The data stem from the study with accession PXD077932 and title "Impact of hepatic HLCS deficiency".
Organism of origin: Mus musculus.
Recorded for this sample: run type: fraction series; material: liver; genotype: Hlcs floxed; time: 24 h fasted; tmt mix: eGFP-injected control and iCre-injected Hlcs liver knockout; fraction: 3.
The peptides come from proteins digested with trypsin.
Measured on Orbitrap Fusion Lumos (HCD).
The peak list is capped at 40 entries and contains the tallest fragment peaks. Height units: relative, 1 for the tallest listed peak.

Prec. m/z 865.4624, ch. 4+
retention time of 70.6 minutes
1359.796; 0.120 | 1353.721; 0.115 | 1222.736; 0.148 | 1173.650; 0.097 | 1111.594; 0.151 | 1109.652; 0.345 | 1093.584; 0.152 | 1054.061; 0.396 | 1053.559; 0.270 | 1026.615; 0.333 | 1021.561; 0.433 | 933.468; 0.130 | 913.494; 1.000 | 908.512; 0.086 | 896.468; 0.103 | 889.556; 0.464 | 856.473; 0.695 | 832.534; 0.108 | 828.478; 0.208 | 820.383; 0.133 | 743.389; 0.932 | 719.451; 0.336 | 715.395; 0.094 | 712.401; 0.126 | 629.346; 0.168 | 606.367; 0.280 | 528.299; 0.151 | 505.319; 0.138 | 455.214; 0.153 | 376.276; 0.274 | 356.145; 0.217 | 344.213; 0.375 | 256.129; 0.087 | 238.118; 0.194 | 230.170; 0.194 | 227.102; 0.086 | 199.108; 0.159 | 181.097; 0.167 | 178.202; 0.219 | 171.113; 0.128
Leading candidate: [TMT6plex]-NPSTNLGPTLEPEEVVEHLM[Oxidation]HGILTEK[TMT6plex]
Est. probability: 0.99
Other candidates: none found
PTMs: a TMT 6/10/11-plex tag on the N-terminus, oxidation on M20 and a TMT 6/10/11-plex tag on K27
Molecular formula: C146[13C]8H250N36[15N]2O49S
Theoretical neutral mass: 3457.8169 Da
Precursor mass error: +1.0 ppm
Share of listed intensity explained: 94%
Backbone bonds with an ion: 17 of 26
Protein: Estradiol 17-beta-dehydrogenase 11 (Hsd17b11, Q9EQ06)
Order taken from the database: P2-S3, P8-T9, L10-E11, P12-E17, H18-L19
Peak annotations:
ion	m/z
y1	376.276
y2	505.319
y3	606.367
y4	719.451
y5	832.534
y6	889.556
y7	1026.615
y8	1173.650
y10(2+)	712.401
y16(2+)	1053.559
b1	344.213
b3	528.299
b4	629.346
b5	743.389
b6	856.473
b7	913.494
b9	1111.594
b11	1353.721
y8-64	1109.652
y9-64	1222.736
y10-64	1359.796
y16-64(2+)	1021.561
b7-17	896.468
b9-18	1093.584
a5	715.395
a6	828.478
int(LG)	171.113
int(PT-18)	181.097
int(PT)	199.108
int(EP)	227.102
int(GPT-18)	238.118
int(GPT)	256.129
int(EPE)	356.145
int(PEEV)	455.214
whole tag	230.170
y16(2+) isotope	1054.061